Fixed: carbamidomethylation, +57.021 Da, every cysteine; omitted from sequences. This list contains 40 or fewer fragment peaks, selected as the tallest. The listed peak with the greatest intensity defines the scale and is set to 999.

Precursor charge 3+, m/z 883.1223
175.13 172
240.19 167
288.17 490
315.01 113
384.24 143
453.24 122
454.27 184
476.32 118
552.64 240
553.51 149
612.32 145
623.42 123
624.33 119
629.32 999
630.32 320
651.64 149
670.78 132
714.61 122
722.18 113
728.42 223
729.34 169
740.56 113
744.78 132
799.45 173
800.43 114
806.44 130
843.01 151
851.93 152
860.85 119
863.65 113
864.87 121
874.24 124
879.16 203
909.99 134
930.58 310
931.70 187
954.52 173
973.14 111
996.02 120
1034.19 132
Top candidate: GVTVNVVAPGYIATEM[+15.9949]VMAVPEDIR 85%; else GVTVNVVAPGYIATEMVM[+15.9949]AVPEDIR 5%
The site of the modification is ambiguous.
PTMs: oxidation on M16
Molecular formula: C116H191N29O37S2
Precursor mass error: +2.0 ppm
Intensity explained: 53%
Observed mass: 2646.345 Da
Stretches of unproven order: G1-A8, P9-V17, P21-D23
Fragment assignments for the leading candidate:
175.13 172 y1
240.19 167 b3-H2O
288.17 490 y2
315.01 113 unknown
384.24 143 unknown
453.24 122 b5-H2O
454.27 184 b5-NH3
476.32 118 unknown
552.64 240 unknown
553.51 149 unknown
612.32 145 y5-NH3 or b13-H2O++
623.42 123 unknown
624.33 119 unknown
629.32 999 y5
630.32 320 y5 isotope
651.64 149 unknown
670.78 132 unknown
714.61 122 unknown
722.18 113 unknown
728.42 223 y6
729.34 169 unknown
740.56 113 b8
744.78 132 unknown
799.45 173 y7
800.43 114 y7 isotope
806.44 130 unknown
843.01 151 unknown
851.93 152 unknown
860.85 119 unknown
863.65 113 unknown
864.87 121 unknown
874.24 124 unknown
879.16 203 unknown
909.99 134 unknown
930.58 310 y8
931.70 187 y8 isotope
954.52 173 y17++
973.14 111 unknown
996.02 120 unknown
1034.19 132 unknown

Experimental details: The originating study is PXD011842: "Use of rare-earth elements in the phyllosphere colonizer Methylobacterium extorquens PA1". Sample species: Methylorubrum extorquens PA1. Sample details: strain: PA1; material: bacterial cells. Digested with trypsin. MS2 spectra: HCD, acquired on Orbitrap Fusion. Fragment m/z values are accurate only to about 0.5.